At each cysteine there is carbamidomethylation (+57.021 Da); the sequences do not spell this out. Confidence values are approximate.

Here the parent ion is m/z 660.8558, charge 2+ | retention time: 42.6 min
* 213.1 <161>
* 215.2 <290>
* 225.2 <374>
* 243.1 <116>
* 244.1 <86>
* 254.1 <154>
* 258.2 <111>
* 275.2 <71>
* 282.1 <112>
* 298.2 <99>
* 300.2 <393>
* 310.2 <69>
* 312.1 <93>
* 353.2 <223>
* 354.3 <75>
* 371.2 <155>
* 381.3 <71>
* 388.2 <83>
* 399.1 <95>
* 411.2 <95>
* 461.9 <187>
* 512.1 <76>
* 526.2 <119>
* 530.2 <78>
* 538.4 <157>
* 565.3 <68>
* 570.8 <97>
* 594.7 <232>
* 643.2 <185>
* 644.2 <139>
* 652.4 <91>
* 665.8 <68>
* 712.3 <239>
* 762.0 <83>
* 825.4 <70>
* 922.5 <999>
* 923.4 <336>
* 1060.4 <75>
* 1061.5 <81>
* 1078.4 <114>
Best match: ELGVPISVDTYK (99%)
Mods: none
Elemental formula: C60H97N13O20
Calculated mass: 1319.6973 Da
Error: -0.2 ppm
Cleavages seen: 8 of 11
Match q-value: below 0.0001
Taxon: Bacillus subtilis
Precursor neutral mass: 1319.697 Da
Order taken from the database: E1-L2, S7-V8, Y11-K12
Annotated peaks: y(8) 922.5 | b(3) 300.2 | b(2)-H2O 225.2 | y(8) isotope 923.4 | a(2) 215.2 | y(6) 712.3 | y(8)²⁺ 461.9 | a(4) 371.2 | y(4) 526.2 | b(2) 243.1 | b(3)-H2O 282.1 | b(4) 399.1 | y(3) 411.2 | y(10)-NH3 1061.5 | b(4)-H2O 381.3 | y(7) 825.4 | y(2) 310.2

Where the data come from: Material from Bacillus subtilis subsp. subtilis NCIB 3610 = ATCC 6051 = DSM 10 was analysed. Sample details: strain: NCIB 3610; material: pellicle biofilm cells; time: 32 h. Protein cleavage by trypsin. Fragmentation | HCD. Fragment masses are of low resolution, good to about 0.5 m/z.